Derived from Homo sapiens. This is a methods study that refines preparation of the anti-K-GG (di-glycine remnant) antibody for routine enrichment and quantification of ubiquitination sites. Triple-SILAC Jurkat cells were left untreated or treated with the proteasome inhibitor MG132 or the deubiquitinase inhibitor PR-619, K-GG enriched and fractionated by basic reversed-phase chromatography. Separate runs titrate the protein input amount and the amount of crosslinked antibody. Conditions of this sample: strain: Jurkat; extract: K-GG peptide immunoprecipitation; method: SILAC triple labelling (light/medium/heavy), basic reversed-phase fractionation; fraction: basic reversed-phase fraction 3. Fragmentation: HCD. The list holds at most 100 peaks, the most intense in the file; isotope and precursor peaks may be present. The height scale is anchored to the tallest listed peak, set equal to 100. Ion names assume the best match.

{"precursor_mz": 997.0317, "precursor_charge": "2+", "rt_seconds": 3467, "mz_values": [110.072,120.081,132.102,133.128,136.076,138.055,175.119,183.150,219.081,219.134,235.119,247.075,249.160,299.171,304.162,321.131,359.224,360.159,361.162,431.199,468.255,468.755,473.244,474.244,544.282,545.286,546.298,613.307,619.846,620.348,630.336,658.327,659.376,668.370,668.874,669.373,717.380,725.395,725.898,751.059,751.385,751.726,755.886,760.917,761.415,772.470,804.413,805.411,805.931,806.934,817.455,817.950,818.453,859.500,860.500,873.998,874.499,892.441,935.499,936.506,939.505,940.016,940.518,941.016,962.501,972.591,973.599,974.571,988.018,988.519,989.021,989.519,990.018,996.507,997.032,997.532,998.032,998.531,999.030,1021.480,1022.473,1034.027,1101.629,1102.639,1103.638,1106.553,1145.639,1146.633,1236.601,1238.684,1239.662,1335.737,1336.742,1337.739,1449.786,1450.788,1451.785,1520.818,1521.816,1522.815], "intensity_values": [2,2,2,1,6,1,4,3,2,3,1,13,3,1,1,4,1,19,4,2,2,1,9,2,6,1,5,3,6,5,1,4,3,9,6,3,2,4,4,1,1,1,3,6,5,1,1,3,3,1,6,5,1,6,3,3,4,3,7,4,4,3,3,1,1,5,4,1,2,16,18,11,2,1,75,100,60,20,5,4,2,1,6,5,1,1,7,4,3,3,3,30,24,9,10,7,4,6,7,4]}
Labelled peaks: 110.072 is imm. H, 219.081 is a2, 235.119 is int(PH), 247.075 is b2, 299.171 is int(LAN), 360.159 is b3, 361.162 is b3 M+1, 473.244 is b4, 474.244 is b4 M+1, 544.282 is b5, 545.286 is b5 M+1, 546.298 is y4, 619.846 is y10(2+), 620.348 is y10(2+) M+1, 658.327 is b6, 659.376 is y5, 668.370 is y11(2+), 668.874 is y11(2+) M+1, 669.373 is y11(2+) M+2, 725.395 is y12(2+), 725.898 is y12(2+) M+1, 760.917 is y13(2+), 761.415 is y13(2+) M+1, 772.470 is y6, 817.455 is y14(2+), 817.950 is y14(2+) M+1, 818.453 is y14(2+) M+2, 859.500 is y7, 860.500 is y7 M+1, 873.998 is y15(2+), 874.499 is y15(2+) M+1, 892.441 is b8, 939.505 is y16(2+), 972.591 is y8, 973.599 is y8 M+1, 988.018 is p-H2O(2+), 988.519 is p-NH3(2+), 989.021 is p-NH3(2+) M+1, 989.519 is p-NH3(2+) M+2, 990.018 is p-NH3(2+) M+3, 997.032 is p(2+), 997.532 is p(2+) M+1, 998.032 is p(2+) M+2, 998.531 is p(2+) M+3, 1021.480 is b9, 1101.629 is y9, 1102.639 is y9 M+1, 1103.638 is y9 M+2, 1238.684 is y10, 1335.737 is y11, 1336.742 is y11 M+1, 1337.739 is y11 M+2, 1449.786 is y12, 1450.788 is y12 M+1, 1451.785 is y12 M+2, 1520.818 is y13, 1521.816 is y13 M+1, 1522.815 is y13 M+2
Plausible peptides:
- DMLLANPHELSLLKERN - 99%
Modified residues: none | Molecular formula: C86H145N25O27S | Precursor mass error: +1.3 ppm | Cleavages seen: 13 of 16 | Protein: Protein DDI1 homolog 2 (DDI2, Q5TDH0) | Location: 140-156 | Species: Homo sapiens | Neutral mass: 1992.049 Da | Order not fixed by the main ion series: K14-N17